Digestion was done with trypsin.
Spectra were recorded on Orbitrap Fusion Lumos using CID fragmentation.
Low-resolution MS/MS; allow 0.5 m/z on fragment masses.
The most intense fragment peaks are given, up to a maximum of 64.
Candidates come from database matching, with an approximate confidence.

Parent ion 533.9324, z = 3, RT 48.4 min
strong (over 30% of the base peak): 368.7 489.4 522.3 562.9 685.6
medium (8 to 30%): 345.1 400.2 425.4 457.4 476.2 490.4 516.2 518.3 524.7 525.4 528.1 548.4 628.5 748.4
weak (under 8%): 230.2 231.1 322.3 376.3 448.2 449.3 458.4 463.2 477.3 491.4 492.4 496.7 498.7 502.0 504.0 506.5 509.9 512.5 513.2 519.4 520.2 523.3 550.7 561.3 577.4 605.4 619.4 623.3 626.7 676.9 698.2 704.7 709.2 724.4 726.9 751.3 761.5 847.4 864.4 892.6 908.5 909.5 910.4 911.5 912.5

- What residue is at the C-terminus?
  Arginine (R).

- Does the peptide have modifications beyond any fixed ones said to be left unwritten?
  Yes. Reportable: a TMT 6/10/11-plex tag on K9 and oxidation on M10.

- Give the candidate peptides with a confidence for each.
  DDNMFQIGK(tmt)M(ox)R (confidence 99%)

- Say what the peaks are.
  y4++: 368.7
y5++: 425.4
y6++: 489.4
y7++: 562.9
y8++: 628.5
y9++: 685.6
y9+++: 457.4
b2+: 231.1
b3+: 345.1
b4+: 476.2
b5+: 623.3
b6+: 751.3
b7+: 864.4
parent-H2O+++: 528.1